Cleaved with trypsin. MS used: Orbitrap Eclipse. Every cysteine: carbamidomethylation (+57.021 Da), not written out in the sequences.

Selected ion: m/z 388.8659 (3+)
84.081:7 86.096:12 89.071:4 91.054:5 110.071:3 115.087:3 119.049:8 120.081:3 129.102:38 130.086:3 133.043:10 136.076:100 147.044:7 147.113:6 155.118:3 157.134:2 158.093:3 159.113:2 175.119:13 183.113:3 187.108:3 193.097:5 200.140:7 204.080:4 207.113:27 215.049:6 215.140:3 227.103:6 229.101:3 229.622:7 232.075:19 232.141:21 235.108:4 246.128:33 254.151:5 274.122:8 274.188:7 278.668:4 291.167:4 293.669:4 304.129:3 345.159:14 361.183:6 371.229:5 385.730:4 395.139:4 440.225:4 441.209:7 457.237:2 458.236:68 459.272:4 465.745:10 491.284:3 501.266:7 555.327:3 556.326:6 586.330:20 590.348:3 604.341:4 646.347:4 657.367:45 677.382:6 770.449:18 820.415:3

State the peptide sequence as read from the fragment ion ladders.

In neutral form, the 3+ precursor at m/z 388.8659 has a mass of 1163.576 Da.

y series, read from the C-terminus, starting from water plus a proton (19.018):
y1 175.119: +156.101 = R
y2 232.141: +57.022 = G
y3 361.183: +129.042 = E
y4 458.236: +97.053 = P
y5 586.330: +128.094 = K
y6 657.367: +71.037 = A
y7 770.449: +113.082 = L/I
Whole peptide (MH+) minus the last y ion: 394.13 = an unread stretch

b ions in order from the N-terminus, measured from a proton (1.007):
b2 235.108: +234.101 = tentatively A + Y, or F + S, or H + P, order unknown
b3 395.139: +160.031 = C(+57.02)

Sequence with mass gaps: (234.101 Da)CLAKPEGR. L is written for L/I.

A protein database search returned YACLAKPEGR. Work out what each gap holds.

Gap 234.101 -> YA (234.100)
Its calculated mass is 1163.576 Da, and the precursor gives 1163.576.

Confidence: 99%
Fragment matches: 136.08 -> imm. Y; 458.24 -> y4; 657.37 -> y6; 246.13 -> internal CL-CO; 207.11 -> a2; 232.14 -> y2; 586.33 -> y5; 232.08 -> internal AC; 770.45 -> y7; 345.16 -> internal ACL; 175.12 -> y1; 86.10 -> imm. L/I; 133.04 -> imm. C(cam); 465.75 -> y8 2+; 274.12 -> internal CL; 200.14 -> internal AK; 84.08 -> imm. K-NH3; 441.21 -> y4-NH3; 229.62 -> y4 2+; 501.27 -> y9 2+; 361.18 -> y3; 227.10 -> internal PE; 293.67 -> y5 2+; 204.08 -> internal AC-CO; 235.11 -> b2; 385.73 -> y7 2+; 395.14 -> b3; 440.23 -> y4-H2O; 158.09 -> y1-NH3